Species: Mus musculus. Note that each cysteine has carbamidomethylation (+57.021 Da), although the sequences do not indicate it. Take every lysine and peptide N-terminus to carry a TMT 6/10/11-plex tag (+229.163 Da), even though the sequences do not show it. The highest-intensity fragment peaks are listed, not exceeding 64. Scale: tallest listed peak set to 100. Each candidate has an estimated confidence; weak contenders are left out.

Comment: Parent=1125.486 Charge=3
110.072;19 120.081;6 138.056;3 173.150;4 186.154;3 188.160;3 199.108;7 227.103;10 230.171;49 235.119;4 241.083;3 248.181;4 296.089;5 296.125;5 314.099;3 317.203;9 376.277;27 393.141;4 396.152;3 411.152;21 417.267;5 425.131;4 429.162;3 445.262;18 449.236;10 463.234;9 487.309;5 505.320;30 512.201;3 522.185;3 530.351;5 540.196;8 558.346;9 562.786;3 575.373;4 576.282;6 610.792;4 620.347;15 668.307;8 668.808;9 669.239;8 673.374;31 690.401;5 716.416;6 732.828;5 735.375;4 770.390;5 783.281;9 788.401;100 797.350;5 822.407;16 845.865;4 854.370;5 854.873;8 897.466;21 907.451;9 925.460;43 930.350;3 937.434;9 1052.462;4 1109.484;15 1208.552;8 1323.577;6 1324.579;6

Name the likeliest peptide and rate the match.
SQLDDHPES[+79.9663]DEENFVDVGDDSDDEK
Estimated confidence: strong, 90%

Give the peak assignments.
788.40 -> b5 | 230.17 -> cleaved tag | 925.46 -> b6 | 673.37 -> b4 | 505.32 -> y2 | 376.28 -> y1 | 897.47 -> a6 | 110.07 -> imm. H | 445.26 -> b2 | 822.41 -> y5 | 620.35 -> y3 | 1109.48 -> y8 | 227.10 -> int. PE | 937.43 -> y6 | 463.23 -> b6(2+) | 317.20 -> b1 | 668.81 -> b10-98(2+) isotope | 558.35 -> b3 | 907.45 -> b6-18 | 854.87 -> b13-98(2+) isotope | 668.31 -> b10-98(2+) | 1208.55 -> y9 | 199.11 -> int. PE-28 | 1324.58 -> y10 isotope | 120.08 -> imm. F | 1323.58 -> y10 | 576.28 -> b8(2+) | 854.37 -> b13-98(2+) | 770.39 -> b5-18 | 732.83 -> b11-98(2+) | 797.35 -> b12-98(2+) | 487.31 -> y2-18 | 530.35 -> a3 | 417.27 -> a2 | 235.12 -> int. HP | 735.38 -> y4 | 610.79 -> b9-98(2+) | 1052.46 -> y7

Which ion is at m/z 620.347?
What appears at m/z 620.347 is y3, namely the last 3 residues (DEK), charge 1+.

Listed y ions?
y1, y2, y3, y4, y5, y6, y7, y8, y9 and y10.